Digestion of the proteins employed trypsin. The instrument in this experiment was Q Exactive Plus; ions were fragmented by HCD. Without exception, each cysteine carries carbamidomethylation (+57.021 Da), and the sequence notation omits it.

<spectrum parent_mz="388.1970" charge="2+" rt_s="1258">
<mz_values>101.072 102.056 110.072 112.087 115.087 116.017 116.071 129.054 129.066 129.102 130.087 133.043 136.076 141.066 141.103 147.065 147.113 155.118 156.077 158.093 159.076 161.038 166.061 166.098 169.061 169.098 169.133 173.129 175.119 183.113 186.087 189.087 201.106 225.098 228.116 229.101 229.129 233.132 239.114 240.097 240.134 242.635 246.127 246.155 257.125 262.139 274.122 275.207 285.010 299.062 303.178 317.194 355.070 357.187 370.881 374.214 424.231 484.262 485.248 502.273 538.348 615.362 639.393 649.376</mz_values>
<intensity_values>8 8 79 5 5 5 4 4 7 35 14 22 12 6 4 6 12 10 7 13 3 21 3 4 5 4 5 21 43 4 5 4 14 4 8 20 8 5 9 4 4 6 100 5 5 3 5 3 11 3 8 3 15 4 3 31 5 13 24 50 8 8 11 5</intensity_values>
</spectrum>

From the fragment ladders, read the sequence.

The precursor is at m/z 388.1970, its charge is 2+, and its neutral mass is 774.379 Da.

The y-ion series, read from the C-terminus, with a start of 19.018 (water plus a proton):
y1 175.119: +156.101 = R
y2 246.155: +71.036 = A
y3 317.194: +71.039 = A
y4 374.214: +57.020 = G
y5 502.273: +128.059 = Q
y6 615.362: +113.089 = L/I
Interval from the last y ion to the full peptide (MH+): 160.02 = C(+57.02)

Sequence matched: CIQGAAR (theoretical mass 774.381 Da). The mass differences alone cannot distinguish L from I.

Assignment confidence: 0.99
Marked peaks: {"175.119": "y1", "246.155": "y2", "317.194": "y3", "374.214": "y4", "502.273": "y5", "615.362": "y6", "274.122": "b2", "158.093": "y1-NH3", "229.129": "y2-NH3", "357.187": "y4-NH3", "485.248": "y5-NH3", "133.043": "a1", "246.127": "a2", "257.125": "internal QGA", "101.072": "immonium Q", "112.087": "immonium R-NH3"}